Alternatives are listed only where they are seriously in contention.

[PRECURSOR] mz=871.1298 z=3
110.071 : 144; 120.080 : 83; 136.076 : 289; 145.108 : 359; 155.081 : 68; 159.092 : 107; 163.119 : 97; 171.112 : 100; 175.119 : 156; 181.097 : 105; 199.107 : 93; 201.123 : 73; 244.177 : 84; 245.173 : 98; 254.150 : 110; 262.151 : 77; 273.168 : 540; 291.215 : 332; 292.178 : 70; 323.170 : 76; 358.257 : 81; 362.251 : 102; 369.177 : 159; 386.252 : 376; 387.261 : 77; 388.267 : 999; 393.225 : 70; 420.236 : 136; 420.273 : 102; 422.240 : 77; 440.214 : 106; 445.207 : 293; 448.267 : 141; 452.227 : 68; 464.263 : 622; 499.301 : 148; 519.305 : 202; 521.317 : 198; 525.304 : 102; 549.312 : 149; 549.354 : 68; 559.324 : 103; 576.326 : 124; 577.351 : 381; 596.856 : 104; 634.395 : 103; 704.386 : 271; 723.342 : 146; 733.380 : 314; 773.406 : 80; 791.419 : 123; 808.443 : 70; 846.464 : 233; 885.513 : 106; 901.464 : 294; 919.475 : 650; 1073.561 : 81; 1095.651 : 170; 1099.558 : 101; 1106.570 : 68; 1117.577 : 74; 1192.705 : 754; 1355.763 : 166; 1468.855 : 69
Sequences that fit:
1. [iTRAQ4plex]-VGFAGQSQPTYTVATILGC[Carbamidomethyl]QPK[iTRAQ4plex] (confidence 99%)
Chemical formula: C111[13C]6H187N29[15N]2O34S
Calculated mass: 2610.3719 Da
Precursor error: -1.7 ppm
Cleavages seen: 12 of 21
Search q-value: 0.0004
Species: Mus musculus
Precursor neutral mass: 2610.368 Da
Residues whose order the peaks leave open: G2-F3, P9-T10, Y11-I16, G18-Q20
Peak assignments: 388.27 [y2], 919.48 [b8], 145.11 [cleaved tag], 291.22 [y1], 733.38 [y5], 901.46 [b8-H2O], 136.08 [immonium Y], 704.39 [b6], 846.46 [y6], 519.31 [b4], 499.30 [y3-NH3], 448.27 [b3], 576.33 [b5], 791.42 [b7], 420.27 [a3], 1099.56 [b10-H2O], 244.18 [b1], 120.08 [immonium F], 1073.56 [y19-H2O 2+], 773.41 [b7-H2O], 1117.58 [b10]

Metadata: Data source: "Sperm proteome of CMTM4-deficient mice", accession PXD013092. The sample under study is from Mus musculus. Conditions of this sample: material: sperm; itraq mix: Cmtm4 knockout and wild type. Cleaved with trypsin. The mass spectrometer used for acquisition was Q Exactive.